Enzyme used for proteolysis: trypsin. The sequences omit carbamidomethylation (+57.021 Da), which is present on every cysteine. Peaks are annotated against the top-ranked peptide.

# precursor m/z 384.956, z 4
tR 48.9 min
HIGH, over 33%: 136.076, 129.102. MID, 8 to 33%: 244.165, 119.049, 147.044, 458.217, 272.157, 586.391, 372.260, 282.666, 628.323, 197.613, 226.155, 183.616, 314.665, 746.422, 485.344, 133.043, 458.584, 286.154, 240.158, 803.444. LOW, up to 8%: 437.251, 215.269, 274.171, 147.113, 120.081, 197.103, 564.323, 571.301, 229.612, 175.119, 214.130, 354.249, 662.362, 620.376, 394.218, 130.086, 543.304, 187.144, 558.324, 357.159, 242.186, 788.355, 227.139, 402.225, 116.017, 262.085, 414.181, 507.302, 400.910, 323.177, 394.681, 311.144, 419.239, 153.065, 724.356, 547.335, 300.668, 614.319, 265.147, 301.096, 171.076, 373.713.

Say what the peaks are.
147.11 -> y1; 244.17 -> y2; 372.26 -> y3; 485.34 -> y4; 586.39 -> y5; 746.42 -> y6; 373.71 -> y6²⁺; 803.44 -> y7; 402.23 -> y7²⁺; 458.58 -> y12³⁺; 311.14 -> b5²⁺; 129.10 -> y1-H2O; 130.09 -> y1-NH3; 226.16 -> y2-H2O; 227.14 -> y2-NH3; 354.25 -> y3-H2O; 458.22 -> internal GRPM[Oxidation]; 133.04 -> C(cam) immonium; 136.08 -> Y immonium

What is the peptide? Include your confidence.
1) YGRPM[Oxidation]LGCTIKPK, 99%